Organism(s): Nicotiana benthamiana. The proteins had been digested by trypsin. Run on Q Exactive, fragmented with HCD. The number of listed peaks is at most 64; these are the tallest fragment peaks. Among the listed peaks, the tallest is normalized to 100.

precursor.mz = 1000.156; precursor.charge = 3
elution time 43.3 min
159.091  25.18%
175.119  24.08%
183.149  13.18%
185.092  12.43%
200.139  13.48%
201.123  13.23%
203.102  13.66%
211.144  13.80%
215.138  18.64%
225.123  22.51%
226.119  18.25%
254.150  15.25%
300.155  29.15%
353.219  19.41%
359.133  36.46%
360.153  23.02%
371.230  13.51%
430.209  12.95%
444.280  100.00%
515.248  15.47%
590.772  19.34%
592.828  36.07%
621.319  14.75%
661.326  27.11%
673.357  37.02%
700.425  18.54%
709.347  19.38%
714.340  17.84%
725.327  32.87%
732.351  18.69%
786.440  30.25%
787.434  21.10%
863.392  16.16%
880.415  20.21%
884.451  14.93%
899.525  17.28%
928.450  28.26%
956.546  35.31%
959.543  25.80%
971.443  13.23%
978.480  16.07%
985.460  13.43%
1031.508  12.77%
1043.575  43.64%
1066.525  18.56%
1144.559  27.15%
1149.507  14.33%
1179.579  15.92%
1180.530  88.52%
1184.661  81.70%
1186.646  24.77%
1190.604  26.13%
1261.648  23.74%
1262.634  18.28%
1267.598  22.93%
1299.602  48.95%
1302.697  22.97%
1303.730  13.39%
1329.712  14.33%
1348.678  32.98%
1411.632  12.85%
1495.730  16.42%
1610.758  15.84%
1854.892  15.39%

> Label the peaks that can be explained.
| m/z | ion |
|---|---|
| 185.092 | b2-H2O |
| 203.102 | b2 |
| 360.153 | int PFD |
| 371.230 | int SGLL |
| 444.280 | y4 |
| 515.248 | b6-H2O |
| 661.326 | b8 |
| 673.357 | y6 |
| 714.340 | b9-H2O |
| 732.351 | b9 |
| 786.440 | y7 |
| 884.451 | b11-H2O |
| 899.525 | y8 |
| 956.546 | y9 |
| 1043.575 | y10 |
| 1144.559 | b13 |
| 1190.604 | y11 |
| 1261.648 | y12 |
| 1348.678 | y13 |
| 1495.730 | y14 |
| 1610.758 | y15 |
| 1854.892 | y17 |

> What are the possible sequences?
TTSTAAAGAGLQNPFDFSAM[Oxidation]SGLLNDPSIK (prob. 0.99)